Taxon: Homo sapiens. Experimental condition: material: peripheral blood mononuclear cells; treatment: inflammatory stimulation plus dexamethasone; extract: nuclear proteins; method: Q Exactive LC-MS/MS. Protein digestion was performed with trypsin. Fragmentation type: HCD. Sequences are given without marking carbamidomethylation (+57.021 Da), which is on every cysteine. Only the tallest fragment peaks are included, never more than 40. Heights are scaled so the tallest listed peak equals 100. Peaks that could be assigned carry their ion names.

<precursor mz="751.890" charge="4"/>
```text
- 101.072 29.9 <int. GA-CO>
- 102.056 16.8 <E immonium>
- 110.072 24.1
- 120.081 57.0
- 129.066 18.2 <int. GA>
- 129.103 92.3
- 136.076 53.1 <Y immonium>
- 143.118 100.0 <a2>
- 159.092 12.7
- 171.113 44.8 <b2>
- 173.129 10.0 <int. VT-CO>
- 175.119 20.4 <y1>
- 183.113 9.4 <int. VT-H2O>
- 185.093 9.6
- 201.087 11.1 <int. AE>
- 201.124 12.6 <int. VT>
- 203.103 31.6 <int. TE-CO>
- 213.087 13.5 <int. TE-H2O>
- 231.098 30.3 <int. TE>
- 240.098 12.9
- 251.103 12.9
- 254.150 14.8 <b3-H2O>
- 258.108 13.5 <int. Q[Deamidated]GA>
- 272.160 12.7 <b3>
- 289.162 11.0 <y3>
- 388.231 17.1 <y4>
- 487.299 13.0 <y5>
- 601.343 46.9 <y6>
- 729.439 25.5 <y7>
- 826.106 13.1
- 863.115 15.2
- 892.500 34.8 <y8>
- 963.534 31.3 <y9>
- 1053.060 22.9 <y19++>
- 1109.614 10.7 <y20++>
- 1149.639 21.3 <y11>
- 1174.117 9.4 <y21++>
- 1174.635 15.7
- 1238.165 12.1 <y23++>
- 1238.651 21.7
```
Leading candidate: AVTEQ[Deamidated]GAELSNEERNLLSVAYKNVVGGR (60%); AVTEQGAELSNEERNLLSVAYKNVVGGR selected as M+1 (35%)
From protein: 14-3-3 protein theta (YWHAQ, P27348)
Measured neutral mass: 3003.531 Da